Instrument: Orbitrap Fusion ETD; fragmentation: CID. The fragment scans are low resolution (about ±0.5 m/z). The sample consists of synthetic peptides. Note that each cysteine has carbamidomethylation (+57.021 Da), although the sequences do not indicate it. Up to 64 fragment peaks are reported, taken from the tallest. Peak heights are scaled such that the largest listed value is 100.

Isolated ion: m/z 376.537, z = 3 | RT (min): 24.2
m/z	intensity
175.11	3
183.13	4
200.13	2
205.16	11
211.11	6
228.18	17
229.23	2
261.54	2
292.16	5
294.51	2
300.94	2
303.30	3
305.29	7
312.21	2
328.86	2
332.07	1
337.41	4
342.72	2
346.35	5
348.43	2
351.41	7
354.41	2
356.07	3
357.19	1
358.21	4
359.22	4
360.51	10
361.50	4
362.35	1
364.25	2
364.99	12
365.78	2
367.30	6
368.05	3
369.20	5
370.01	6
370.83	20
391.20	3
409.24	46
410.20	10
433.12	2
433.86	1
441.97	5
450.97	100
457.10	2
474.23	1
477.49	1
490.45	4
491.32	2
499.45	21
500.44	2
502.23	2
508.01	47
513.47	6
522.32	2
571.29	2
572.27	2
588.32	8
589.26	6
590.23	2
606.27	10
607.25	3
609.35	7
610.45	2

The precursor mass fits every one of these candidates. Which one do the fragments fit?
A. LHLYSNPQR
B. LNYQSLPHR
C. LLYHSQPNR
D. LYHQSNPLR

Choose B, LNYQSLPHR. Matched b and y fragment ions: 8 for A, 15 for B, 6 for C and 4 for D.

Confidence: confident, 99%
Peak labels: y1 175.11 | y3 409.24 | y3^2 205.16 | y5 609.35 | y5^2 305.29 | y7^2 450.97 | y8^2 508.01 | b2 228.18 | b5 606.27 | b6^2 or y6-H2O^2 360.51 | precursor-H2O^3 370.83 | y3 M+1 410.20 | b5 M+1 607.25 | y5 M+1 610.45